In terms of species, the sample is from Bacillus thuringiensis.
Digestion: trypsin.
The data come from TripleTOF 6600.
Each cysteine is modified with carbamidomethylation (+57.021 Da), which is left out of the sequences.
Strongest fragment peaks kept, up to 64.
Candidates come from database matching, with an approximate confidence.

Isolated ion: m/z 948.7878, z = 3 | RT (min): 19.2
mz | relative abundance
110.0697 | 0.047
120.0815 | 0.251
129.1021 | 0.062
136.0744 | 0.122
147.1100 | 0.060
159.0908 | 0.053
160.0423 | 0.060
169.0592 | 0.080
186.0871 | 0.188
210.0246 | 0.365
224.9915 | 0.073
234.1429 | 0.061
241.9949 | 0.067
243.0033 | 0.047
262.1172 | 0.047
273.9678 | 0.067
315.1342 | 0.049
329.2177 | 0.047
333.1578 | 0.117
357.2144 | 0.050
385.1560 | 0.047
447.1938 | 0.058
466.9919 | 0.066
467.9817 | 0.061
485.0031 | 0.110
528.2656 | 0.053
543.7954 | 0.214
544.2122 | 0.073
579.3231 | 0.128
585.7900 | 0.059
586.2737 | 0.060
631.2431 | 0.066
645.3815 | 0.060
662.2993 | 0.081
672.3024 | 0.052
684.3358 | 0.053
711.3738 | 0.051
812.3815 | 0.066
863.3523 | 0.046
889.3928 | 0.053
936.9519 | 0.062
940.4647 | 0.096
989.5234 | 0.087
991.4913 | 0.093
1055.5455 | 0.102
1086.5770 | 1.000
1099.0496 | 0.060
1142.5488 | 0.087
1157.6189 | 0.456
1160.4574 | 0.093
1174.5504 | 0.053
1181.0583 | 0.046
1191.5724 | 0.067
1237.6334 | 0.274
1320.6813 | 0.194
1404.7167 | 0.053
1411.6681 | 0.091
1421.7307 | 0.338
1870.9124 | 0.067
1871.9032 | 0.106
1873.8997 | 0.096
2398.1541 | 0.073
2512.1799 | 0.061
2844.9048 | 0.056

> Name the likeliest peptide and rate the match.
1. GQFNNSSQGEQFVTYAPNTEELQKK - 0.99

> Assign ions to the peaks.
{"y1": 147.1100, "y5": 645.3815, "y8": 989.5234, "y9": 1086.5770, "y9 2+": 543.7954, "y10": 1157.6189, "y10 2+": 579.3231, "y11": 1320.6813, "y12": 1421.7307, "y12 2+": 711.3738, "y17 2+": 991.4913, "y18 2+": 1055.5455, "y19 2+": 1099.0496, "y20 2+": 1142.5488, "y21": 2398.1541, "y22": 2512.1799, "b2": 186.0871, "b3": 333.1578, "b4": 447.1938, "b8": 863.3523, "y1-H2O": 129.1021, "y12-NH3": 1404.7167, "b2-NH3": 169.0592, "b5-NH3": 544.2122, "b6-NH3": 631.2431, "b11-NH3": 1160.4574, "int. FN": 262.1172, "imm F": 120.0815, "imm Y": 136.0744}